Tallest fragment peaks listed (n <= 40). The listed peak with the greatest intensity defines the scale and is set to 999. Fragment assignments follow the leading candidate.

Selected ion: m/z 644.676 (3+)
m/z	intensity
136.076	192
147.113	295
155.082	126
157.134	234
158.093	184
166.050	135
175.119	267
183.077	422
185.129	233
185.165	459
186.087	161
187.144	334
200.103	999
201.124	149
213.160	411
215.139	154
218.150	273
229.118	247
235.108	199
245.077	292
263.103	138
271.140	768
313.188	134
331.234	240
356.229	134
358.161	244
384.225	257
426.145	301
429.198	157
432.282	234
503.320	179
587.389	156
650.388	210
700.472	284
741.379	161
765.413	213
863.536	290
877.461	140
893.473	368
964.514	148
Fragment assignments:
* 147.11 = y1
* 218.15 = y2
* 331.23 = y3
* 432.28 = y4
* 503.32 = y5
* 650.39 = y6
* 765.41 = y7
* 893.47 = y9
* 964.51 = y10
* 200.10 = b2
* 271.14 = b3
* 384.23 = b4
* 741.38 = b7
* 201.12 = y2-NH3
* 183.08 = b2-NH3
* 356.23 = a4
* 157.13 = internal AI-CO
* 158.09 = internal NA-CO
* 185.13 = internal AI
* 186.09 = internal NA
* 187.14 = internal TL-CO
* 215.14 = internal TL
* 229.12 = internal LD
* 235.11 = internal DF-CO
* 245.08 = internal DE
* 263.10 = internal DF
* 313.19 = internal QAI
* 358.16 = internal LDE
Peptide matches:
- AQAILDELNAGADFATLAK: firm
Molecular formula: C85H138N22O29
Explained intensity: 72%
Backbone bonds with an ion: 13 of 18
Residues the ladder does not order: A1-Q2, L5-E7, L8-N9, G11-A12

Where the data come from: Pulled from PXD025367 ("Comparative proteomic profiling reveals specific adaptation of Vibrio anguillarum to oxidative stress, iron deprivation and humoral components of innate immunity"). The material is from Vibrio anguillarum. Protease for the digest: trypsin. Acquisition details: instrument Q Exactive, fragmentation HCD.